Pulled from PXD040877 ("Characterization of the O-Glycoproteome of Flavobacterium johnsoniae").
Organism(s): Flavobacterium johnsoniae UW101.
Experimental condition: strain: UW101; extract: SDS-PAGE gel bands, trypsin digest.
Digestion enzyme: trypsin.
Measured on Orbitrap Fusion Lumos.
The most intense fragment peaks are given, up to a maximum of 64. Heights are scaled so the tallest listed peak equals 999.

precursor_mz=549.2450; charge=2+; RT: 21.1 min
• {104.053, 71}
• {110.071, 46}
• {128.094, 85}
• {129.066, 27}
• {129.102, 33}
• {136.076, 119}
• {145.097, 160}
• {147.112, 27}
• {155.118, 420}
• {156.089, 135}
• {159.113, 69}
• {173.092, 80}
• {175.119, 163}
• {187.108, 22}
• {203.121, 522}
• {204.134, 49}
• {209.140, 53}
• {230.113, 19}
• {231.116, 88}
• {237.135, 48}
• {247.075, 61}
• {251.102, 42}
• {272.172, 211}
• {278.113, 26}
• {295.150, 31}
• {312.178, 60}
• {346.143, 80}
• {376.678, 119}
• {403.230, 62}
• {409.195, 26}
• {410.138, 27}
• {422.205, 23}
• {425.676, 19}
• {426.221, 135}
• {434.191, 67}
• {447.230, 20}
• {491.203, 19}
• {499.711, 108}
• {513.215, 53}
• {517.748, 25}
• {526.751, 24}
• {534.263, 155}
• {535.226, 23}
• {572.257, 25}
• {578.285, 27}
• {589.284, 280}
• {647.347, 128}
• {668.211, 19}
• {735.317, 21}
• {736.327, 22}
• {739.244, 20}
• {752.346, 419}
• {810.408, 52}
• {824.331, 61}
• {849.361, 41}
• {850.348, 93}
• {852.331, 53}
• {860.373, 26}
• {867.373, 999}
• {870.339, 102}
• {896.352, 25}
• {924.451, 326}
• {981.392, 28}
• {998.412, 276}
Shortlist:
1. VMDYYNHR (prob. 99%)
Modified residues: none; Chemical formula: C48H68N14O14S; Mass error: -0.5 ppm; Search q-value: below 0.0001; From protein: Peptidase family M1, membrane alanine aminopeptidase (Fjoh_1191, A5FKP8); Location: 331-338; Species: Flavobacterium johnsoniae; Precursor neutral mass: 1096.475 Da; Stretches of unproven order: none
Fragment ions: y1 (175.119), y2 (312.178), y3 (426.221), y4 (589.284), y5 (752.346), y5²⁺ (376.678), y6 (867.373), y6²⁺ (434.191), y7 (998.412), y7²⁺ (499.711), b2 (231.116), b3 (346.143), y3-NH3 (409.195), y4-NH3 (572.257), y5-NH3 (735.317), y6-H2O (849.361), y6-NH3 (850.348), y6-NH3²⁺ (425.676), y7-NH3 (981.392), a2 (203.121), int MD (247.075), int YN (278.113), int MDY (410.138), Imm-M (104.053), Imm-H (110.071), Imm-Y (136.076)
Probably mixed in: TAGGYISNASR [z=2] - b2 (173.092), b3 (230.113), y4 (447.230), y5 (534.263), y6 (647.347), y7 (810.408), y9 (924.451)